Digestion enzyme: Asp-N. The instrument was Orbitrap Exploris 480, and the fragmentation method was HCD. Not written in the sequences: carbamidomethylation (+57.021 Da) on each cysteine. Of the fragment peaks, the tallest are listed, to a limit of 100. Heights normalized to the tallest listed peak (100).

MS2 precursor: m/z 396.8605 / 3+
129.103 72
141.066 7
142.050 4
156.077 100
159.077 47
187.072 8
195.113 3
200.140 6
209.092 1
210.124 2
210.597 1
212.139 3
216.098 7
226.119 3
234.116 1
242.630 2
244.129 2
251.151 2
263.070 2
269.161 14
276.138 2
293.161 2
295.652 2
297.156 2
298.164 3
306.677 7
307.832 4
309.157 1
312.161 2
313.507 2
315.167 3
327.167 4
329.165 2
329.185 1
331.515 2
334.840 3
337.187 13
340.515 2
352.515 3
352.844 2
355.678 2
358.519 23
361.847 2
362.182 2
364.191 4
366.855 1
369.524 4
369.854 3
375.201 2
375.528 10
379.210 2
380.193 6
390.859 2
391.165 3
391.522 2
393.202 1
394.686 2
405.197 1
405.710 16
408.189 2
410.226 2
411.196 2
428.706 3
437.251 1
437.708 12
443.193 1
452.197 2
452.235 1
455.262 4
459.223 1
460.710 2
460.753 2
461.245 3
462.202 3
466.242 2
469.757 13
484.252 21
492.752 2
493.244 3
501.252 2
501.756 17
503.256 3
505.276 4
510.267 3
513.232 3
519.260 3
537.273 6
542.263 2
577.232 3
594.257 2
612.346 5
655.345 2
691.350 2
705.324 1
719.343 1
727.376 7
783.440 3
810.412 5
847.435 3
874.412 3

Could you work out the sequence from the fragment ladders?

The precursor's neutral mass is 1187.560 Da, given m/z 396.8605 and charge 3+.

From a start of water plus a proton (19.018), the y ions read from the C-terminal end:
y1 156.077: +137.059 = H
y2 269.161: +113.084 = L/I
y4 484.252: +215.091 = a gap that could be N + T, or Q + S
y5 612.346: +128.094 = K
y6 727.376: +115.030 = D
y7 874.412: +147.036 = M(+15.99)
MH+ exceeds the last y ion by 314.15, corresponding to a gap that could be K + W, or Q + W

From the N-terminus, the b series, with one proton (1.007) as its origin:
b(n) 187.072: +186.065 = a gap that could be W, or A + D, or E + G
b(n) 315.167: +128.095 = K
b(n) 462.202: +147.035 = M(+15.99)
b(n) 577.232: +115.030 = D
b(n) 705.324: +128.092 = K

Reading, N- to C-terminus: <186.065>KM(+15.99)DK<215.091>LH (unresolved stretches are given as masses). Leu and Ile weigh the same, so both are written L.

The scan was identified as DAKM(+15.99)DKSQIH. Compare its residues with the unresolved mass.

Gap 186.065 -> DA (186.064)
Gap 215.091 -> SQ (215.091)
Its calculated mass is 1187.560 Da, and the precursor gives 1187.560.

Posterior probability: 0.99
Fragment annotation: y1 (156.077); a2 (159.077); b2 (187.072); internal-AK (200.140); internal-SQ (216.098); y4-NH3(2+) (234.116); y4(2+) (242.630); internal-DK (244.129); y2-H2O (251.151); internal-M(+15.99)D (263.070); y2 (269.161); internal-KM(+15.99) (276.138); b3-H2O (297.156); y5-NH3(2+) (298.164); y5(2+) (306.677); b3 (315.167); internal-SQI (329.185); y8(3+) (334.840); y6-NH3(2+) (355.678); y9(3+) (358.519); y6(2+) (364.191); parent-CH4SO(3+) (375.528); y3-H2O (379.210); y3-NH3 (380.193); parent-H2O(3+) (390.859); internal-KM(+15.99)D (391.165); y7-CH4SO(2+) (405.710); y7-H2O(2+) (428.706); y7(2+) (437.708); b8-NH3(2+) (452.197); internal-DKSQ (459.223); b8(2+) (460.710); b4 (462.202); y4-H2O (466.242); y8-CH4SO(2+) (469.757); y4 (484.252); y8-H2O(2+) (492.752); y8-NH3(2+) (493.244); y8(2+) (501.756); y9-CH4SO(2+) (505.276); b5-CH4SO (513.232); internal-KM(+15.99)DK (519.260); y9(2+) (537.273); b5 (577.232); y5 (612.346); b6 (705.324); y6 (727.376); y7-CH4SO (810.412); y7 (874.412)